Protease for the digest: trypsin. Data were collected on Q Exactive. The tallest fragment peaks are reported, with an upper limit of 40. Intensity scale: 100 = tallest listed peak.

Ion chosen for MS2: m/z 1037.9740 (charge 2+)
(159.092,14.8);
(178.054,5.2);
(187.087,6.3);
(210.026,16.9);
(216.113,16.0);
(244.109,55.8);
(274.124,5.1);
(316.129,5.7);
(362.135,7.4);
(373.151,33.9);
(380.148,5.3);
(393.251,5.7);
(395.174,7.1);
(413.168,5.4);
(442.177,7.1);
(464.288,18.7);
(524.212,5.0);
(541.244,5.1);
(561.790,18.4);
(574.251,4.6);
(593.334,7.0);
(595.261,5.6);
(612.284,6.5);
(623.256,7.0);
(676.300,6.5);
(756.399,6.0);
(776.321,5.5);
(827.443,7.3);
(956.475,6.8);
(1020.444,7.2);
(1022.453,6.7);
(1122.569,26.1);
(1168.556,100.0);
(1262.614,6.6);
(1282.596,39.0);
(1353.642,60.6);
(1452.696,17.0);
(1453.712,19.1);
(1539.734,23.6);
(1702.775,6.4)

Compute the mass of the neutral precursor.
It comes to 2073.933 Da, via (m/z − 1.00728) × 2.

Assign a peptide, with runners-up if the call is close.
GWEYSVANPDEAYEAFVK
Confidence: confident
Alternatives: none

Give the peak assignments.
y3	393.251
y4	464.288
y5	593.334
y6	756.399
y7	827.443
y8	956.475
y10	1168.556
y11	1282.596
y12	1353.642
y13	1452.696
y14	1539.734
y15	1702.775
b2	244.109
b3	373.151
b5	623.256
a2	216.113
int(WE)	316.129
int(EYS-H2O)	362.135
int(EYS)	380.148
int(PDEA)	413.168
Imm-W	159.092
y13 M+1	1453.712